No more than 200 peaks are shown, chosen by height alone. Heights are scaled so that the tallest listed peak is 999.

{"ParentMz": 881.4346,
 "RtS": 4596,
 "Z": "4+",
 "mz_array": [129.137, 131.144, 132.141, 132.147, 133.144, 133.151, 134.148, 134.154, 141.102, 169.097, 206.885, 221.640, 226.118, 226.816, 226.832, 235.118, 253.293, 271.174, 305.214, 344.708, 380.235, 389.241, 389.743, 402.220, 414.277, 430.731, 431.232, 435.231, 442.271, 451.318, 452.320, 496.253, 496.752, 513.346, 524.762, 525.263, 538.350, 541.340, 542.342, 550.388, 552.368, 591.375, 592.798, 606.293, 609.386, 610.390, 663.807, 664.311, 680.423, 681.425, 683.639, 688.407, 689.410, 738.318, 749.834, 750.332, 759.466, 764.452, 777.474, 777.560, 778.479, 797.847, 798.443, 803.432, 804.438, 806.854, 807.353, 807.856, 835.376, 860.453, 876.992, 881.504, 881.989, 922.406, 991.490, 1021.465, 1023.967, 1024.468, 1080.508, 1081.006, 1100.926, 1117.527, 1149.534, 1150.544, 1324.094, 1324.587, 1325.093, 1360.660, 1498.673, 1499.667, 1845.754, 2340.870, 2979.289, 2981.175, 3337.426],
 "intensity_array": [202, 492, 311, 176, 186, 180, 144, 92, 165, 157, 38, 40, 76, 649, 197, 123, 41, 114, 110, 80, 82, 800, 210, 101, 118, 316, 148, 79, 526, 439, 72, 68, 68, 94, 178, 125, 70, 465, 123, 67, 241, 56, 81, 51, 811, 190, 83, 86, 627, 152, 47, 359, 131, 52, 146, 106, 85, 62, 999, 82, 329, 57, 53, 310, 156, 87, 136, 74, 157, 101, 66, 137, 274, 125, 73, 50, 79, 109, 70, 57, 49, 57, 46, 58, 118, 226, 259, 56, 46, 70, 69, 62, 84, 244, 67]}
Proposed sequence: [TMTpro]-HVFN[Deamidated]GMGYDGDNISPHLAWDDVPAGTK[TMTpro]
Probability correct: 0.99
Molecular formula: C145[13C]14H234N36[15N]4O48S | Calculated mass: 3521.7171 Da | Share of listed intensity explained: 81% | Bond coverage: 19 of 26 | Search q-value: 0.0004 | Neutral mass: 3521.709 Da
Interpreted peaks: 451.318 y1 +K[TMTpro], 552.368 y2 +T, 609.386 y3 +G, 680.423 y4 +A, 777.474 y5 +P, 389.241 y5(2+), 1360.660 y23(2+), 442.271 b1 +[TMTpro]-H, 221.640 b1(2+), 541.340 b2 +V, 271.174 b2(2+), 688.407 b3 +F, 344.708 b3(2+), 803.432 b4 +N[Deamidated], 402.220 b4(2+), 860.453 b5 +G, 430.731 b5(2+), 991.490 b6 +M, 496.253 b6(2+), 524.762 b7(2+) +G, 606.293 b8(2+) +Y, 663.807 b9(2+) +D, 749.834 b11(2+) +GD, 806.854 b12(2+) +N, 1023.967 b16(2+), 1080.508 b17(2+) +L, 1324.094 b21(2+), 591.375 y3-18, 759.466 y5-18, 380.235 y5-18(2+), 797.847 b12-18(2+), 414.277 a1, 513.346 a2, 141.102 PA-28 internal, 169.097 PA internal, 226.118 PAG internal, 235.118 PH internal, 435.231 ISPH internal, 305.214 tag ion, 129.137 tag reporter, 131.144 tag reporter, 132.141 tag reporter, 132.147 tag reporter, 133.144 tag reporter, 133.151 tag reporter, 134.148 tag reporter, 134.154 tag reporter, 389.743 y5(2+) iso1, 431.232 b5(2+) iso1, 452.320 y1 iso1, 496.752 b6(2+) iso1, 525.263 b7(2+) iso1, 542.342 b2 iso1, 610.390 y3 iso1, 664.311 b9(2+) iso1, 681.425 y4 iso1, 689.410 b3 iso1, 750.332 b11(2+) iso1, 778.479 y5 iso1, 804.438 b4 iso1, 807.353 b12(2+) iso1, 807.856 b12(2+) iso2, 1024.468 b16(2+) iso1, 1081.006 b17(2+) iso1, 1324.587 b21(2+) iso1, 1325.093 b21(2+) iso2

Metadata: The protease used was trypsin. Spectrometer: Orbitrap Fusion Lumos.